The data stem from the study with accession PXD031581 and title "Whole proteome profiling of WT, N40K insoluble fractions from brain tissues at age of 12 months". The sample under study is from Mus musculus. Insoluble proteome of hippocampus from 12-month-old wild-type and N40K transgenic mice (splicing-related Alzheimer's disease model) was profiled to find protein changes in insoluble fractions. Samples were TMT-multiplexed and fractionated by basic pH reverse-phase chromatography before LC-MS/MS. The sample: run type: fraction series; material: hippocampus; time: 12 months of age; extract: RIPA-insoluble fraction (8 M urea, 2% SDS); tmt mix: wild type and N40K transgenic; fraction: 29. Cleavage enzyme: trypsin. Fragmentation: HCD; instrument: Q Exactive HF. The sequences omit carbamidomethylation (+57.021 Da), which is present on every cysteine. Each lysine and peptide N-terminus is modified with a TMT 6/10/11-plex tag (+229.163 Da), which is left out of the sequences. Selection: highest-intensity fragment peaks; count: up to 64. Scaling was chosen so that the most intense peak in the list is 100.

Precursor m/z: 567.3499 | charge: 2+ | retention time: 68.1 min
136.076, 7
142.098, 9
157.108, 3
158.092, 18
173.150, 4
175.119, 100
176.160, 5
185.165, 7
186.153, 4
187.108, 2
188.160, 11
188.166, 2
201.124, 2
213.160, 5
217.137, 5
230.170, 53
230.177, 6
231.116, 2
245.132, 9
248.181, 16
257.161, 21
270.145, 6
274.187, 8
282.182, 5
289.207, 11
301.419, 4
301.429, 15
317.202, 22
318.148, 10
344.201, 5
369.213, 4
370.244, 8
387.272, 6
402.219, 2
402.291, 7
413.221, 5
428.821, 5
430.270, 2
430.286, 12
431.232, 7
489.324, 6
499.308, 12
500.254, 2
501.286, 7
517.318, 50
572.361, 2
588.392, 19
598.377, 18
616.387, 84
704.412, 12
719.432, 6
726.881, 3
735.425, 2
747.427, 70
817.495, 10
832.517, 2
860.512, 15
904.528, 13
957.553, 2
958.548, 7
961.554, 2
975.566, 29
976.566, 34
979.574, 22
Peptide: SLSVMLVR
Reliability: 0.99
PTMs: only the fixed ones; Bond coverage: 7 of 7; Source protein: Complement C1q tumor necrosis factor-related protein 4 (C1qtnf4, Q8R066); Precursor neutral mass: 1132.685 Da; Residues whose order the peaks leave open: none
Assignments:
y1: 175.119
y2: 274.187
y3: 387.272
y6: 704.412
y7: 817.495
b1: 317.202
b2: 430.286
b3: 517.318
b4: 616.387
b5: 747.427
b6: 860.512
y1-18: 157.108
y1-17: 158.092
y2-17: 257.161
y3-17: 370.244
y4-17: 501.286
y6-17^2: 344.201
b3-18: 499.308
b4-18: 598.377
a1: 289.207
a2: 402.291
a3: 489.324
a4: 588.392
a5: 719.432
a6: 832.517
LV-28 internal: 185.165
SV internal: 187.108
LS internal: 201.124
LV internal: 213.160
ML-28 internal: 217.137
VM internal: 231.116
ML internal: 245.132
SVM internal: 318.148
LSVM internal: 431.232
tag ion: 230.170